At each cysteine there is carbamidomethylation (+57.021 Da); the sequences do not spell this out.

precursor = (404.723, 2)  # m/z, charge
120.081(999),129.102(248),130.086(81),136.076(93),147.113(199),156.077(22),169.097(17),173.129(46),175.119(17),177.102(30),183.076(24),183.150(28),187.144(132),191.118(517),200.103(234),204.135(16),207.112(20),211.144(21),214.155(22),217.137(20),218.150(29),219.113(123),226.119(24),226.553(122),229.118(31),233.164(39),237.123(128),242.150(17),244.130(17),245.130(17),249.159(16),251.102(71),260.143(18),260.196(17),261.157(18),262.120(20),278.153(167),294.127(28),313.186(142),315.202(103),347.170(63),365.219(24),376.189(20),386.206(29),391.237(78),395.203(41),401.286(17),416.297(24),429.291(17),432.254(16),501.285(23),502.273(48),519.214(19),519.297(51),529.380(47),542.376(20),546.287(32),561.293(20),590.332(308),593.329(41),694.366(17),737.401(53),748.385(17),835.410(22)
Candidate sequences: {"AFAQIMK": "firm"}
Theoretical neutral mass: 807.4313 Da
Explained intensity: 69%
Cleavages seen: 6 of 6
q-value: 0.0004
Taxon: Fervidobacterium changbaicum
Annotation: imm(F) (120.081), y(1)-H2O (129.102), y(1)-NH3 (130.086), y(1) (147.113), a(2) (191.118), internal AQ (200.103), internal QI-CO (214.155), internal IM-CO (217.137), b(2) (219.113), internal QI (242.150), internal IM (245.130), y(2)-H2O (260.143), y(2) (278.153), internal AQI (313.186), internal FAQ (347.170), y(3) (391.237), y(4)-H2O (501.285), y(4)-NH3 (502.273), y(4) (519.297), y(5) (590.332), y(6) (737.401)

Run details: Species of origin: Fervidobacterium changbaicum. Sample conditions: strain: CBS-1; genome: CP026721. The digestion used trypsin. Acquisition instrument: Orbitrap Exploris 480.